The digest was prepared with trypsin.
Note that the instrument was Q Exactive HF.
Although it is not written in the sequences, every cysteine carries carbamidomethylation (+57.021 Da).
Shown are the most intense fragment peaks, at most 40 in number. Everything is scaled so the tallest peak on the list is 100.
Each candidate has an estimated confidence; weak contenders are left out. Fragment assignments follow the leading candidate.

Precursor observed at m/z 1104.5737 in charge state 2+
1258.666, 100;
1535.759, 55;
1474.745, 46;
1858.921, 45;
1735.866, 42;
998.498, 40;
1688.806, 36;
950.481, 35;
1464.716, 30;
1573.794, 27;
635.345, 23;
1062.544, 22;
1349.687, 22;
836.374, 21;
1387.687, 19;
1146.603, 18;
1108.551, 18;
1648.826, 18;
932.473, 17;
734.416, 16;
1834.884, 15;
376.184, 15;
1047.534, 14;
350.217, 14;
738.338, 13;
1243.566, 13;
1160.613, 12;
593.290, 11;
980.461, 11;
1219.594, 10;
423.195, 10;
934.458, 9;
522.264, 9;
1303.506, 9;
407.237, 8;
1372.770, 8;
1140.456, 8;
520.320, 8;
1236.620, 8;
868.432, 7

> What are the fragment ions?
y11 = 1258.666, y13 = 1474.745, y17 = 1858.921, y18++ = 998.498, y15 = 1688.806, b9 = 950.481, y14 = 1573.794, b6 = 635.345, y9 = 1062.544, y7 = 836.374, y12 = 1387.687, b11 = 1146.603, b9-H2O = 932.473, b7 = 734.416, b10 = 1047.534, b3 = 350.217, y5 = 593.290, internal-HGLD = 423.195, b4 = 407.237, b13 = 1372.770, b5 = 520.320

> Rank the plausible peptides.
IVHGLDVSEPVLLNESMVEK
Confidence: secure, 99%

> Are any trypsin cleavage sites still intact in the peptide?
None were missed.

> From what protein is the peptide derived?
Probable acetate kinase (PPAR00522_LOCUS19293, A0A7S0VF08, Polytomella parva), residues 103 to 122.

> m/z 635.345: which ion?
The ion at m/z 635.345 is b6, corresponding to the first 6 residues (IVHGLD), charge 1+.